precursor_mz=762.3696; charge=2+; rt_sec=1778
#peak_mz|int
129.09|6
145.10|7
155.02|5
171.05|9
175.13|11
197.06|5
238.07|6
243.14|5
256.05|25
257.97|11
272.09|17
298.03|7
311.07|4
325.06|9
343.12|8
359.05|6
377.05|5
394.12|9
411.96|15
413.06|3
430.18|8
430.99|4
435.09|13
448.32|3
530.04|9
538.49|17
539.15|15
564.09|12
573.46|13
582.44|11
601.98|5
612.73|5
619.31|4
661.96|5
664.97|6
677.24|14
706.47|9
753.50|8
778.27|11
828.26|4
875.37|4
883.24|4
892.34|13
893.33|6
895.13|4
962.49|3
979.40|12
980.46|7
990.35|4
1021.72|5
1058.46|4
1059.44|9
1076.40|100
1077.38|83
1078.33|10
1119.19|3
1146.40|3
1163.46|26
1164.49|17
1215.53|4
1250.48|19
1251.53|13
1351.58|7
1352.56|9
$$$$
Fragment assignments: y1+ +R (175.13) | y2+ +P (272.09) | y3+ +Y (435.09) | y4+ +E (564.09) | y5+ +I (677.24) | y6+ +T (778.27) | y7+ +N (892.34) | y8+ +S (979.40) | y9+ +P (1076.40) | y9++ (539.15) | y10+ +S (1163.46) | y10++ (582.44) | y11+ +S (1250.48) | y12+ +T (1351.58) | y7-NH3+ (875.37) | y9-H2O+ (1058.46) | y9-NH3+ (1059.44) | y10-NH3+ (1146.40) | b2-H2O+ (155.02) | b3-H2O+ (256.05) | b4-H2O+ (343.12) | b5-H2O+ (430.18) | a2+ (145.10) | y7+ M+1 (893.33) | y8+ M+1 (980.46) | y9+ M+1 (1077.38) | y10+ M+1 (1164.49) | y11+ M+1 (1251.53)
Shortlist:
- ATTSSPSNTIEYPR, probability 99%
Mods: none; Molecular formula: C64H102N18O25; Theoretical neutral mass: 1522.7264 Da; Precursor mass error: -1.1 ppm; Precursor neutral mass: 1522.725 Da; Order taken from the database: A1-T2

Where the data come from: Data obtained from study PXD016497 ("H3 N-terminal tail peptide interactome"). Sample from Xenopus laevis. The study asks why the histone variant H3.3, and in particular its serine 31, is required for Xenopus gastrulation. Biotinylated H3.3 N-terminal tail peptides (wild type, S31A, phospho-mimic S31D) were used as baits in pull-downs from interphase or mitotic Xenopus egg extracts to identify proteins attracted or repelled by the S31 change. Conditions of this sample: material: egg extract; extract: biotinylated H3.3 N-terminal tail peptide pull-down, streptavidin beads. Digestion: trypsin. Fragment spectra were generated by HCD and measured on Orbitrap Fusion. MS2 resolution: low (0.5 m/z tolerance).